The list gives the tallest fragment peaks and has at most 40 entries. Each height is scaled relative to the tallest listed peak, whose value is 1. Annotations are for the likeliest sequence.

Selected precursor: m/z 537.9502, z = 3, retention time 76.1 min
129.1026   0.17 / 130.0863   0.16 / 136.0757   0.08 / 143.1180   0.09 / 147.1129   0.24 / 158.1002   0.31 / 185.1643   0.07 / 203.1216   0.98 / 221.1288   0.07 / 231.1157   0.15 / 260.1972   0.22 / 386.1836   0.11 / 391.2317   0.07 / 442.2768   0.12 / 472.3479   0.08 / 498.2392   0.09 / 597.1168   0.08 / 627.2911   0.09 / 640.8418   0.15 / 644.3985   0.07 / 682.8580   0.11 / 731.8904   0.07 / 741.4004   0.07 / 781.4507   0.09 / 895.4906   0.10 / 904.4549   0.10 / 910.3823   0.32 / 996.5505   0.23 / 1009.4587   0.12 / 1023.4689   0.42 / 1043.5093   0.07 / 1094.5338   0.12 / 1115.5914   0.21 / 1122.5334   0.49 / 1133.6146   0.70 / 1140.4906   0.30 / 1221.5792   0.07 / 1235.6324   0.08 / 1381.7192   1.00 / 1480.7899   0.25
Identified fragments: 147.1129 is y1 +K; 260.1972 is y2 +I; 472.3479 is y4 +IV; 644.3985 is y6 +GD; 781.4507 is y7 +H; 391.2317 is y7(2+); 996.5505 is y9 +TN; 1133.6146 is y10 +H; 640.8418 is y11(2+) +F; 1381.7192 is y12 +T; 1480.7899 is y13 +V; 231.1157 is b2 +MV; 1140.4906 is b10; 627.2911 is b11(2+) +I; 129.1026 is y1-H2O; 130.0863 is y1-NH3; 1115.5914 is y10-H2O; 682.8580 is y12-NH3(2+); 731.8904 is y13-H2O(2+); 203.1216 is a2; 386.1836 is internal-TFH
ID: MVTFHTNHGDIVIK
Reliability: very high
Other contenders: none in contention
PTMs: none; Molecular formula: C72H114N20O20S; Calculated mass: 1610.8239 Da; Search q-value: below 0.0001; Neutral mass: 1610.829 Da; Residues whose order the peaks leave open: T6-N7, G9-D10

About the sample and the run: The material is from Salmonella enterica subsp. enterica serovar Typhimurium str. 14028S. The digest was prepared with trypsin. Instrument: Q Exactive.